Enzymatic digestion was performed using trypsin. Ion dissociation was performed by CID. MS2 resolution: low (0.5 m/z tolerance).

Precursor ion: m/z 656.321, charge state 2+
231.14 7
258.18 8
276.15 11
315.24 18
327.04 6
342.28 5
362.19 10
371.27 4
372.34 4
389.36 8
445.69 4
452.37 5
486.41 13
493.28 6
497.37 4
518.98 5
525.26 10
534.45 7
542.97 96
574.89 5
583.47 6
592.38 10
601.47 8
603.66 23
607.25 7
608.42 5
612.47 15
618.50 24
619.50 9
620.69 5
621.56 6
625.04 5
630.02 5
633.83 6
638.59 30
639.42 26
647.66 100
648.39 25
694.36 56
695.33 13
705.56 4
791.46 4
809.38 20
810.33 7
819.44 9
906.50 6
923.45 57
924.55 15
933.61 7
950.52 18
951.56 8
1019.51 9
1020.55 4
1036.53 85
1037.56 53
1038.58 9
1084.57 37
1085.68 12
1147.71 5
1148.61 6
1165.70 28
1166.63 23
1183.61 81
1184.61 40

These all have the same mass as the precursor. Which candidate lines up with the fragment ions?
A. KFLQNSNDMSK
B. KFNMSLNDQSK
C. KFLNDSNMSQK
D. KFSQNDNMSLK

Option C. Number of matched b and y ions: 9 for A, 11 for B, 18 for C and 7 for D.

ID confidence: 0.99
Annotated peaks: 362.19 is y3, 493.28 is y4, 607.25 is y5, 694.36 is y6, 809.38 is y7, 923.45 is y8, 1036.53 is y9, 518.98 is y9 2+, 1183.61 is y10, 592.38 is y10 2+, 276.15 is b2, 389.36 is b3, 618.50 is b5, 705.56 is b6, 819.44 is b7, 950.52 is b8, 1165.70 is b10, 906.50 is y8-NH3, 371.27 is b3-H2O, 486.41 is b4-NH3, 601.47 is b5-NH3, 933.61 is b8-NH3, 1147.71 is b10-H2O, 1148.61 is b10-NH3, 1019.51 is b9-H2O or y9-NH3, 647.66 is p-H2O 2+, 619.50 is b5 isotope, 695.33 is y6 isotope, 810.33 is y7 isotope, 924.55 is y8 isotope, 951.56 is b8 isotope, 1166.63 is b10 isotope, 1184.61 is y10 isotope